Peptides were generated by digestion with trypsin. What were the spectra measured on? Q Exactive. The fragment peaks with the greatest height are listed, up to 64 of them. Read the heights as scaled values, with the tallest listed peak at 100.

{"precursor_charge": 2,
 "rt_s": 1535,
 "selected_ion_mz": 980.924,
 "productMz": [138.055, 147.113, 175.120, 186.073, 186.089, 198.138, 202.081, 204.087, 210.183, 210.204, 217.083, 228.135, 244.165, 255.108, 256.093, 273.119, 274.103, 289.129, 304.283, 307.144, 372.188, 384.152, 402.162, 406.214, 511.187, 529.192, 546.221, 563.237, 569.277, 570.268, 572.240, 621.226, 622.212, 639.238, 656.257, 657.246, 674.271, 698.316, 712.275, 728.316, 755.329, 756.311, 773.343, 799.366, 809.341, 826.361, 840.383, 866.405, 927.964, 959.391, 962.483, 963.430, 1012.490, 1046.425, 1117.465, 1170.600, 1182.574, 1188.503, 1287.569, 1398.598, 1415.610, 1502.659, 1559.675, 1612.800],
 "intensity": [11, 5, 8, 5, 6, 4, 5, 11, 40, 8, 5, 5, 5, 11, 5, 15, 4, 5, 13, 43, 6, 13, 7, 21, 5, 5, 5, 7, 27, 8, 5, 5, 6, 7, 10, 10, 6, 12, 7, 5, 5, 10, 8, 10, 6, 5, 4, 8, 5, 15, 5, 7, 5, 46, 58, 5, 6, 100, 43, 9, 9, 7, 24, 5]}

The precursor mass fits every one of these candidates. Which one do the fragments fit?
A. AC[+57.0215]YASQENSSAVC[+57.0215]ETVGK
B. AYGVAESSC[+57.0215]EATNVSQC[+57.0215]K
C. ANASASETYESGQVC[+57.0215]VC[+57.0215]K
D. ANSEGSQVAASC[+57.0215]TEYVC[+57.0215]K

ANSEGSQVAASC[+57.0215]TEYVC[+57.0215]K, listed as D.

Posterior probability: 0.99
Annotation:
147.11: y1
186.09: b2
202.08: NS internal
217.08: SE internal
228.14: QV internal
255.11: b3-H2O
256.09: b3-NH3
273.12: b3
274.10: SEG internal
307.14: y2
372.19: GSQV internal
384.15: b4-H2O
402.16: b4
406.21: y3
529.19: b6-NH3
546.22: b6
569.28: y4
656.26: b7-H2O
657.25: b7-NH3
674.27: b7
698.32: y5
755.33: b8-H2O
756.31: b8-NH3
773.34: b8
799.37: y6
826.36: b9-H2O
959.39: y7
1046.43: y8
1117.47: y9
1188.50: y10
1287.57: y11
1398.60: y12-NH3
1415.61: y12
1502.66: y13
1559.68: y14